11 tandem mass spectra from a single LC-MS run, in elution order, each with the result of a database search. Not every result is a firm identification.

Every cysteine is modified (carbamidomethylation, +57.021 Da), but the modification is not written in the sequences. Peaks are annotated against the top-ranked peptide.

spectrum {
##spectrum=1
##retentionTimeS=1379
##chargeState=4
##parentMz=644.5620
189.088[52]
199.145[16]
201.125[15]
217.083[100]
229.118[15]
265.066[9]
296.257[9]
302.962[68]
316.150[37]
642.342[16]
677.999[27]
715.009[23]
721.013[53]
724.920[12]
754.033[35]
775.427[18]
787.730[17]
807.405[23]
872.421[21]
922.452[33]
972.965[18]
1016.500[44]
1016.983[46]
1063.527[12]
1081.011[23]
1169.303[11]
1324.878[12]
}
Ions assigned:
m/z 642.342: y10++
m/z 807.405: y13++ +SQD
m/z 922.452: y15++ +TE
m/z 972.965: y16++ +T
m/z 1016.500: y17++ +S
m/z 677.999: y17+++
m/z 1081.011: y18++ +E
m/z 721.013: y18+++
m/z 754.033: y19+++ +V
m/z 217.083: b2 +SE
m/z 316.150: b3 +V
m/z 189.088: a2
m/z 199.145: internal VV
m/z 201.125: internal EV-CO
m/z 229.118: internal EV
Suggested sequence: SEVVESTTESQDKENSHQKKER (probable, 90%)
Precursor error: +1.2 ppm
Matched intensity: 66%
Bonds covered: 8 of 21
Protein's organism: Homo sapiens
Order not shown by the fragments: S1-E2, T8-E9, S10-D12, K13-R22

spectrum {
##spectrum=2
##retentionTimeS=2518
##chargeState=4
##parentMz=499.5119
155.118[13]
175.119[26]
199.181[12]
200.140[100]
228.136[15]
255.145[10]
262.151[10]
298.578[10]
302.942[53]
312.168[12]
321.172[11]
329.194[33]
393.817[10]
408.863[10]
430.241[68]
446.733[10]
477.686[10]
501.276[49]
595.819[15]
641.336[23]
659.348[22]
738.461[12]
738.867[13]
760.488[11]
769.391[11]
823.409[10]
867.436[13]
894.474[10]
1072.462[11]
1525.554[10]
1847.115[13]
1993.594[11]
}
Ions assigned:
m/z 175.119: y1 +R
m/z 329.194: y3 +GP
m/z 430.241: y4 +T
m/z 501.276: y5 +A
m/z 659.348: y7 +GT
m/z 228.136: b2 +NI
m/z 255.145: y2-NH3
m/z 312.168: y3-NH3
m/z 641.336: y7-H2O
m/z 321.172: y7-H2O++
m/z 769.391: y8-H2O
m/z 595.819: b11-H2O++
m/z 738.867: b14-H2O++
m/z 200.140: a2
Suggested sequence: NILEKHSLDASQGTATGPR (probable, 90%)
Precursor error: +0.2 ppm
Matched intensity: 63%
Bonds covered: 6 of 18
Protein's organism: Homo sapiens
Order not shown by the fragments: N1-I2, L3-Q12, G13-T14, G17-P18

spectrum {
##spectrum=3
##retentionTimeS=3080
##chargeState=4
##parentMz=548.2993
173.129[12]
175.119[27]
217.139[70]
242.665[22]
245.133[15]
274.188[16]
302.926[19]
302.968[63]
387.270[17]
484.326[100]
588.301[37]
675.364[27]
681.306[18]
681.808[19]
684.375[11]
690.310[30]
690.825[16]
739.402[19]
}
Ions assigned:
m/z 175.119: y1 +R
m/z 274.188: y2 +V
m/z 387.270: y3 +L
m/z 484.326: y4 +P
m/z 242.665: y4++
m/z 675.364: b12++
m/z 739.402: b13++ +Q
Suggested sequence: KKVDLVVHPSMDQNDPLVR (probable, 90%)
Precursor error: +2.5 ppm
Matched intensity: 42%
Bonds covered: 6 of 18
Protein's organism: Homo sapiens
Order not shown by the fragments: K1-D12, N14-D15

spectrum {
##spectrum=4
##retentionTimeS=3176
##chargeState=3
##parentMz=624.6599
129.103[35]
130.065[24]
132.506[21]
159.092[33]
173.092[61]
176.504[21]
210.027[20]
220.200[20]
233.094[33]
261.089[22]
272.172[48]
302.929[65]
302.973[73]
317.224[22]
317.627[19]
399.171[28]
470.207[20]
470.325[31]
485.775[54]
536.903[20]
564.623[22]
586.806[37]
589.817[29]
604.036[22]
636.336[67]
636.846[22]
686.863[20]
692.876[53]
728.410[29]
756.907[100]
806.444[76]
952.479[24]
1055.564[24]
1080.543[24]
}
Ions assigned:
m/z 272.172: y2 +PR
m/z 485.775: y8++
m/z 586.806: y10++ +SD
m/z 636.336: y11++ +V
m/z 692.876: y12++ +L
m/z 728.410: y13++ +A
m/z 756.907: y14++ +G
m/z 806.444: y15++ +V
m/z 261.089: b2 +EM
m/z 399.171: b4-H2O
m/z 470.207: b5-H2O
m/z 233.094: a2
Suggested sequence: EMVGALVSDGLDRKEPR (confident, 99%)
Precursor error: +0.4 ppm
Matched intensity: 46%
Bonds covered: 8 of 16
Protein's organism: Homo sapiens
Order not shown by the fragments: E1-M2, S8-D9, G10-E15, P16-R17

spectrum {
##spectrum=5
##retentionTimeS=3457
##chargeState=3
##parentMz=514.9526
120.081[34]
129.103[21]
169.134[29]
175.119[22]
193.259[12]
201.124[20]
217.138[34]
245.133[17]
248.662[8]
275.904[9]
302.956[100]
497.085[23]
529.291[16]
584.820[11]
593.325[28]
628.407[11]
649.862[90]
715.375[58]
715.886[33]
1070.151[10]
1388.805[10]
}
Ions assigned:
m/z 175.119: y1 +R
m/z 529.291: y8++
m/z 593.325: y9++ +Q
m/z 649.862: y10++ +L
m/z 715.375: y11++ +M
m/z 245.133: b2 +IM
m/z 217.138: a2
Suggested sequence: IMLQNLQERLER (probable, 90%)
Precursor error: +0.8 ppm
Matched intensity: 44%
Bonds covered: 5 of 11
Protein's organism: Homo sapiens
Order not shown by the fragments: N5-E11

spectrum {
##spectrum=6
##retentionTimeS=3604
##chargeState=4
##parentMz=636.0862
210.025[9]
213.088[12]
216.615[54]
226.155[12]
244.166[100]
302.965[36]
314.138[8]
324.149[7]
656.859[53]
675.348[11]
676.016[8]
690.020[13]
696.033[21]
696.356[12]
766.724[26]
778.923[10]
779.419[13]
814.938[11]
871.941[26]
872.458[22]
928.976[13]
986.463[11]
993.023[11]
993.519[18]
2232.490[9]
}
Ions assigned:
m/z 244.166: y2 +PK
m/z 656.859: b11++
m/z 778.923: b13++ +PF
m/z 871.941: b15++ +AD
m/z 928.976: b17++ +GG
m/z 993.023: b18++ +K
m/z 696.033: b19+++ +T
m/z 766.724: b21+++ +PD
m/z 226.155: y2-H2O
m/z 213.088: internal DP
m/z 314.138: internal SPE
m/z 779.419: b13++ 13C
m/z 993.519: b18++ 13C
Suggested sequence: RTMIISPERLDPFADGGKTPDPK (probable, 90%)
Precursor error: +3.9 ppm
Matched intensity: 61%
Bonds covered: 7 of 22
Protein's organism: Homo sapiens
Order not shown by the fragments: R1-D11, P12-F13, A14-D15, P20-D21, P22-K23

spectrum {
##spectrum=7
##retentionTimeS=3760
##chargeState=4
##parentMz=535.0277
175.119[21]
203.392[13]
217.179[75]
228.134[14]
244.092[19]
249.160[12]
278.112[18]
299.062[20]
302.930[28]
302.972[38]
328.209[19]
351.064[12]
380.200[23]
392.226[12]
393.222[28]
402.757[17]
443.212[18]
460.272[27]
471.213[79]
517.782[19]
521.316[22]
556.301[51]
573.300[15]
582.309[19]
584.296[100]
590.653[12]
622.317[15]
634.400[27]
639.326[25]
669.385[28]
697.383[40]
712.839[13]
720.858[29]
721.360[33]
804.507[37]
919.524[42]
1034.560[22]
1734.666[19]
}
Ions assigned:
m/z 175.119: y1 +R
m/z 393.222: y3 +AF
m/z 521.316: y4 +K
m/z 634.400: y5 +I
m/z 804.507: y7 +GI
m/z 402.757: y7++
m/z 471.213: b4
m/z 584.296: b5 +I
m/z 697.383: b6 +I
m/z 573.300: y10-NH3++
m/z 556.301: a5
m/z 669.385: a6
Suggested sequence: RGPCIIYNEDNGIIKAFR as its M+1 isotope (probable, 90%)
Matched intensity: 44%
Bonds covered: 8 of 17
Order not shown by the fragments: R1-C4, Y7-N11, G12-I13, A16-F17

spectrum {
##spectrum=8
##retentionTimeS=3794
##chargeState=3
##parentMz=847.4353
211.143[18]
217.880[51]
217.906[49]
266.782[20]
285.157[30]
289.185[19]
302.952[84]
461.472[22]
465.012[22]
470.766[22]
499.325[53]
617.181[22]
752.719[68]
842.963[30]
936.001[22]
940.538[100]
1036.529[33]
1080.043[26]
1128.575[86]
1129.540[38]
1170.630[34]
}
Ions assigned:
m/z 289.185: y3 +AAK
m/z 499.325: y5 +PI
m/z 940.538: y9
m/z 470.766: y9++
m/z 1170.630: y11 +VM
m/z 1036.529: y20++
m/z 1080.043: y21++ +S
m/z 1128.575: y22++ +P
m/z 752.719: y22+++
m/z 285.157: b3 +VAN
m/z 211.143: internal PI
Suggested sequence: VANPSSDADGQSLKVMPCLAPIAAK (probable, 90%)
Precursor error: +2.6 ppm
Matched intensity: 58%
Bonds covered: 7 of 24
Protein's organism: Homo sapiens
Order not shown by the fragments: V1-N3, S6-K14, V15-M16, P17-A20, P21-I22, A23-K25

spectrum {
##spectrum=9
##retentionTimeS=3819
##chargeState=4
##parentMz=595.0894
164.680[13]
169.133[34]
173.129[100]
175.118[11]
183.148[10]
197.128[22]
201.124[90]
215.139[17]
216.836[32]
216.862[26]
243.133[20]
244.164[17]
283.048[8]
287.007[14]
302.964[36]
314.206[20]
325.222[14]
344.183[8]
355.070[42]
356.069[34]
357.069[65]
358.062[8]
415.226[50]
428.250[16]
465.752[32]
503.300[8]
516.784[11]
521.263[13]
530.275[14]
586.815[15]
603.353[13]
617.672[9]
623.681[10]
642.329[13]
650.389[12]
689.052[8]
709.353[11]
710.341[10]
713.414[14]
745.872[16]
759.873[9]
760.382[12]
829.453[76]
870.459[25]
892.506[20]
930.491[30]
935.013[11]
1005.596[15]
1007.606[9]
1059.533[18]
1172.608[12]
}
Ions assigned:
m/z 175.118: y1 +R
m/z 603.353: y5
m/z 829.453: y7 +PE
m/z 415.226: y7++
m/z 930.491: y8 +T
m/z 465.752: y8++
m/z 1059.533: y9 +E
m/z 530.275: y9++
m/z 1172.608: y10 +I
m/z 586.815: y10++
m/z 870.459: y15++
m/z 516.784: y18++++ +PVK
m/z 201.124: b2 +SL
m/z 314.206: b3 +L
m/z 521.263: y9-H2O++
m/z 642.329: y11-H2O++
m/z 173.129: a2
m/z 169.133: internal PV-CO
m/z 197.128: internal PV
m/z 215.139: internal EI-CO
m/z 243.133: internal EI
m/z 325.222: internal PVK
m/z 344.183: internal IET
m/z 650.389: internal PVKPVE
Suggested sequence: SLLPVKPVEIEIETPEQAKTR (probable, 90%)
Precursor error: +0.9 ppm
Matched intensity: 58%
Bonds covered: 9 of 20
Protein's organism: Homo sapiens
Order not shown by the fragments: S1-L2, P4-K6, P7-E11, P15-E16, Q17-T20

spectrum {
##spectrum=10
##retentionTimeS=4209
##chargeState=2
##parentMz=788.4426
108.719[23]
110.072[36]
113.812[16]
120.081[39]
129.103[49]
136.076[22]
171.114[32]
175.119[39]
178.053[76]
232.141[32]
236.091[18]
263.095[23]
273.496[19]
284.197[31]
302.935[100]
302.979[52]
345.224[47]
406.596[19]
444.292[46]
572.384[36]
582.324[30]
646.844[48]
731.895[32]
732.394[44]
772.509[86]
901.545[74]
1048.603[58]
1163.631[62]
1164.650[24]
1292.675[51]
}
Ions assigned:
m/z 175.119: y1 +R
m/z 232.141: y2 +G
m/z 345.224: y3 +I
m/z 444.292: y4 +V
m/z 572.384: y5 +K
m/z 772.509: y7 +SL
m/z 901.545: y8 +E
m/z 1048.603: y9 +F
m/z 1163.631: y10 +D
m/z 582.324: y10++
m/z 1292.675: y11 +E
m/z 646.844: y11++
m/z 731.895: y13++ +GL
m/z 171.114: b2 +LG
m/z 284.197: b3 +L
m/z 120.081: immonium F
m/z 732.394: y13++ 13C
Suggested sequence: LGLEDFESLKVIGR (confident, 99%)
Precursor error: +2.4 ppm
Matched intensity: 62%
Bonds covered: 12 of 13
Protein's organism: Homo sapiens
Order not shown by the fragments: S8-L9

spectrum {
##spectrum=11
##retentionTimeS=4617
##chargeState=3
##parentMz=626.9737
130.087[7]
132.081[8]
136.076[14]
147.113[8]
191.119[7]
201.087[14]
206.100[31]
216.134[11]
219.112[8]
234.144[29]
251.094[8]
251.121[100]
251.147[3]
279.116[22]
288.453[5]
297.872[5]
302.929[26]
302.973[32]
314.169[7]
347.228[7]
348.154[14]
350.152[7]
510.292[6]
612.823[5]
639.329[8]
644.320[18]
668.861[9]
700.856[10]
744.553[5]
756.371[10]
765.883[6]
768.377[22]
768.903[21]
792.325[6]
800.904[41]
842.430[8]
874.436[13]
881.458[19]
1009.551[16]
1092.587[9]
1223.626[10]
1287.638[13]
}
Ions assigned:
m/z 147.113: y1 +K
m/z 234.144: y2 +S
m/z 347.228: y3 +I
m/z 510.292: y4 +Y
m/z 639.329: y5 +E
m/z 768.377: y6 +E
m/z 881.458: y7 +I
m/z 1009.551: y8 +K
m/z 1287.638: y10 +MM[Oxidation]
m/z 644.320: y10++
m/z 700.856: y11++ +I
m/z 800.904: y13++ +AE
m/z 874.436: y14++ +F
m/z 279.116: b2 +MF
m/z 350.152: b3 +A
m/z 130.087: y1-NH3
m/z 216.134: y2-H2O
m/z 1092.587: y9-CH4SO
m/z 1223.626: y10-CH4SO
m/z 668.861: y11-CH4SO++
m/z 756.371: y12-H2O++
m/z 768.903: y13-CH4SO++
m/z 842.430: y14-CH4SO++
m/z 251.121: a2
m/z 191.119: internal FA-CO
m/z 201.087: internal AE
m/z 219.112: internal FA
m/z 314.169: internal AEI
m/z 348.154: internal FAE
m/z 136.076: immonium Y
Suggested sequence: MFAEIMM[Oxidation]KIEEYISK (possible, 60%) / MFAEIM[Oxidation]MKIEEYISK (unlikely, 35%)
The doubt is over which residue is modified.
Protein's organism: Homo sapiens

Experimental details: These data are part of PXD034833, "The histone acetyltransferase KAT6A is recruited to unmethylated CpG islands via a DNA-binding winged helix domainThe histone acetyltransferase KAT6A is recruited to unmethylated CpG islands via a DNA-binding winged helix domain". Sample species: Homo sapiens. Sample conditions: strain: HEK293; material: cells; extract: FLAG immunoprecipitation. The proteins had been digested by trypsin. MS instrument: Q Exactive HF | fragmentation: HCD.